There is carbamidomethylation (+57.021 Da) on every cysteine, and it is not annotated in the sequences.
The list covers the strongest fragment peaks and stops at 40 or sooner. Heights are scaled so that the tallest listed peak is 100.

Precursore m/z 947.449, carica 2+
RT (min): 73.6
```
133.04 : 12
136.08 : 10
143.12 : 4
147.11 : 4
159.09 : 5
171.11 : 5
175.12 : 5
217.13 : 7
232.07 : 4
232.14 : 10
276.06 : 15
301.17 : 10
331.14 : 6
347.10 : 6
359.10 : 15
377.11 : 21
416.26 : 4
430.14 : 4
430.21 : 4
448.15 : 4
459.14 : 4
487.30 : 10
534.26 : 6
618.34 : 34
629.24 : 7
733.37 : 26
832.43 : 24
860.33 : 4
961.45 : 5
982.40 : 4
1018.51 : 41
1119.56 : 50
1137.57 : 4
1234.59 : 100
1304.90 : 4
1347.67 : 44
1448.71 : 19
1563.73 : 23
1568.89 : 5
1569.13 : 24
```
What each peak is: y1 +R (175.12), y2 +G (232.14), y4 +AL (416.26), y5 +A (487.30), y6 +M (618.34), y7 +D (733.37), y8 +V (832.43), y9 +W (1018.51), y10 +T (1119.56), y11 +D (1234.59), y12 +I (1347.67), y13 +T (1448.71), y14 +D (1563.73), b2 +VA (171.11), b3 +C (331.14), a2 (143.12), int. AC (232.07), int. CD (276.06), int. ACD (347.10), int. CDT-H2O (359.10), int. CDT (377.11), int. ACDT (448.15), imm C(cam) (133.04), imm W (159.09)
Candidates:
  VACDTIDTWVDMAALGR 99%
Formula: C80H128N22O27S2 | Intensity explained: 82% | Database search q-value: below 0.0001 | Order taken from the database: V1-A2, A14-L15

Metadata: This sample is of Schistosoma mansoni origin. The sample: material: esophageal fragment; time: adult, 45 days after mouse infection. Cleavage enzyme: trypsin.